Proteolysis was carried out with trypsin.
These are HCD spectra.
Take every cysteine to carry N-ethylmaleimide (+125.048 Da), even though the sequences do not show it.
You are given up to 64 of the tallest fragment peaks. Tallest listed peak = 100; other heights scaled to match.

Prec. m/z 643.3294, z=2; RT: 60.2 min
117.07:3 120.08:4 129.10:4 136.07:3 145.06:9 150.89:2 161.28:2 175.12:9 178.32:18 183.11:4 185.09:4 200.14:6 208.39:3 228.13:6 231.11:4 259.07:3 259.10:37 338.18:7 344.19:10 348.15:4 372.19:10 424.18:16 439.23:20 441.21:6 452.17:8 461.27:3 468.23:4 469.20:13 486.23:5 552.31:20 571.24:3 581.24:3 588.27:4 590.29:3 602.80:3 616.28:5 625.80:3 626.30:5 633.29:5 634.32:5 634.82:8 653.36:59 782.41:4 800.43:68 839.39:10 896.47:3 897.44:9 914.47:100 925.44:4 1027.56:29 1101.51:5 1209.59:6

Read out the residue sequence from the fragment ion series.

Precursor (2+) at m/z 643.3294: neutral mass 1284.644 Da.

y series, C-terminal residue first, counted from water plus a proton (19.018):
y1 175.12: +156.10 = R
y2 338.18: +163.06 = Y
y3 439.23: +101.05 = T
y4 552.31: +113.08 = L/I
y5 653.36: +101.05 = T
y6 800.43: +147.07 = F
y7 914.47: +114.04 = N
y8 1027.56: +113.09 = L/I
MH+ minus the last y ion: 258.09 = tentatively E + E

b series, reading in from the N-terminus, initial value a proton (1.007):
b2 145.06: +144.05 = possibly G + S
b3 259.10: +114.04 = N
b4 372.19: +113.09 = L/I
b5 486.23: +114.04 = N
b6 633.29: +147.06 = F

From these steps alone: [gap 144.05]NLNFTLTYR. Mass does not tell L from I, so L stands for either.

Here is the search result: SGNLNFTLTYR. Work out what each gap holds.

The gap of 144.05 is SG, calculated 144.053.
The peptide's calculated mass is 1284.646 Da.

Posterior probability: 99%
Peaks accounted for: y7 914.47; y6 800.43; y5 653.36; b3 259.10; y8 1027.56; y4 552.31; y3 439.23; b5-NH3 469.20; b4 372.19; a4 344.19; y7-NH3 897.44; b2 145.06; y1 175.12; precursor-NH3^2 634.82; y2 338.18; internal NL 228.13; internal NL-CO 200.14; b6 633.29; b5 486.23; precursor-H2O^2 634.32; b6-NH3 616.28; y6-H2O 782.41; b5-H2O 468.23; imm. F 120.08; a3 231.11; y7-H2O 896.47; imm. Y 136.07; a2 117.07